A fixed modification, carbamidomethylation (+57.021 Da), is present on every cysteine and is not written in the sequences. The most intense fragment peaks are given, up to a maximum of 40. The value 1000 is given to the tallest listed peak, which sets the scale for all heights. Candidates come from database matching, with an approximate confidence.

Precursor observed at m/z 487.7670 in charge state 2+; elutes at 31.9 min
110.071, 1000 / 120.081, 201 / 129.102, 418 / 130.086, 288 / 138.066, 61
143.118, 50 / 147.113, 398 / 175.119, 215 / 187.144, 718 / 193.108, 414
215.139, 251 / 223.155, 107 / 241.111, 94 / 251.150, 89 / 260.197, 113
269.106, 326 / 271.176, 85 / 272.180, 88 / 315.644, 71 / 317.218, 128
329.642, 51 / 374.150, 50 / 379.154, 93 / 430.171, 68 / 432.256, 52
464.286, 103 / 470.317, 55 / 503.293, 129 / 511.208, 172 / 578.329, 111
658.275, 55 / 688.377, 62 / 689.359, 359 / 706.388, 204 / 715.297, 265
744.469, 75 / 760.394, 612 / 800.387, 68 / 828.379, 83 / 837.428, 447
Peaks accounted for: [(175.119, "y1"), (187.144, "a2"), (215.139, "b2"), (432.256, "y4"), (503.293, "y5"), (689.359, "y7"), (760.394, "y8")]
Assignment: TLAGEAGISR - confident
Elemental formula: C40H71N13O15
Monoisotopic mass: 973.5193 Da
Matched intensity: 28%
Measured neutral mass: 973.519 Da
Probably mixed in: HMQNFGLK/2 at m/z 487.75, with y1 147.113, y2 260.197, b2 269.106, y3 317.218, y4 464.286, b4 511.208, y5 578.329, b5 658.275, y6 706.388, b6 715.297, b7 828.379, y7 837.428

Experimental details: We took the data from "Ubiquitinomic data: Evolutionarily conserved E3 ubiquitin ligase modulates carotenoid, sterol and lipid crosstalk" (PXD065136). Taxon: Phaffia rhodozyma. Conditions of this sample: strain: CBS 6938; material: cells; time: 12 h culture; extract: K-ε-GG ubiquitin remnant peptide enrichment. Protein cleavage by trypsin. Run on Q Exactive HF-X, fragmented with HCD.